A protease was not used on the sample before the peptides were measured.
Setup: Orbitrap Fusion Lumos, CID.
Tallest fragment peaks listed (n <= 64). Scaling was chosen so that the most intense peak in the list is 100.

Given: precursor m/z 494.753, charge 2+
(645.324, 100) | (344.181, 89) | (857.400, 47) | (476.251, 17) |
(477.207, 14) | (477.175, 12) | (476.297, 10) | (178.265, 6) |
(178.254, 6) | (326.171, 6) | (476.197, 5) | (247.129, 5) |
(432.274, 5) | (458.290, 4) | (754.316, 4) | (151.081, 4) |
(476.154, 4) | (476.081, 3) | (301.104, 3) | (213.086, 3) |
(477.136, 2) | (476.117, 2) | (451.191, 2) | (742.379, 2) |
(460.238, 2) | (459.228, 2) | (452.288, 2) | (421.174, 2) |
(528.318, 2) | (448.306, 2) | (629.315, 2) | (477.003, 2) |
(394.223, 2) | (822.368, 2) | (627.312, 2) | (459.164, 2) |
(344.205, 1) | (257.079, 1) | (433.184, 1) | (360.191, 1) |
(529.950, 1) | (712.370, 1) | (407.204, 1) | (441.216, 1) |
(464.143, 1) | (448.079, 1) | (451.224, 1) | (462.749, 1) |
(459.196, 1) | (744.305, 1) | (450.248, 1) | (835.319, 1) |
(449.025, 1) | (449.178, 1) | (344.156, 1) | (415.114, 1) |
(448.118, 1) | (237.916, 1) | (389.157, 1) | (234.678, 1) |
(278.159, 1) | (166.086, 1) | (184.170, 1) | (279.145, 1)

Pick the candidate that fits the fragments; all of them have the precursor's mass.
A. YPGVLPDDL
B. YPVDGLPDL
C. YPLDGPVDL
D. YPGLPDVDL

YPVDGLPDL, listed as B.

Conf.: 99%
Fragment assignments:
m/z 213.09: PD internal
m/z 247.13: y2
m/z 326.17: y3-H2O
m/z 344.18: y3
m/z 360.19: b3
m/z 627.31: b6-H2O
m/z 629.32: y6
m/z 645.32: b6
m/z 742.38: b7
m/z 857.40: b8